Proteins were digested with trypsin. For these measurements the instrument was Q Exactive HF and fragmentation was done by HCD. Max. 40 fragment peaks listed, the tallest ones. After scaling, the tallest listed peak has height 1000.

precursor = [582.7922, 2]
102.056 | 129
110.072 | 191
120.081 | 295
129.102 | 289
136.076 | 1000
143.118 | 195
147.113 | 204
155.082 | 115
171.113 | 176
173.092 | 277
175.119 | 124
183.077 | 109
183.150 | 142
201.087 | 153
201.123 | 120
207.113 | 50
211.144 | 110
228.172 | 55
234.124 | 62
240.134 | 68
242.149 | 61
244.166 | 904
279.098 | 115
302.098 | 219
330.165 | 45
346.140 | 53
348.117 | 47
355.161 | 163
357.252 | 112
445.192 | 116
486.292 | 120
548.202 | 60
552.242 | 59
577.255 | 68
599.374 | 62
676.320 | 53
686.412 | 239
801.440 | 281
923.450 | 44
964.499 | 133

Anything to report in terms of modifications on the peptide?
No modifications to list.

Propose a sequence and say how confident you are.
EAYDSIEIPK
Confidence: firm

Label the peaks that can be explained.
136.076	imm(Y)
244.166	y2
129.102	y1-H2O
801.440	y7
173.092	a2
686.412	y6
147.113	y1
201.087	b2
183.150	IP-CO internal
964.499	y8
102.056	a1
486.292	y4
201.123	SI internal
445.192	DSIE internal
279.098	YD internal
357.252	y3
211.144	IP internal
183.077	b2-H2O
599.374	y5
548.202	b5-H2O
346.140	b3-H2O
330.165	SIE internal

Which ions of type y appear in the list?
y1, y2, y3, y4, y5, y6, y7 and y8.

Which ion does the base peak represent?
Ion: imm(Y). m/z: 136.076. Corresponds to the immonium ion of tyrosine.

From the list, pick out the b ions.
b2.

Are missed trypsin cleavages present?
No missed sites.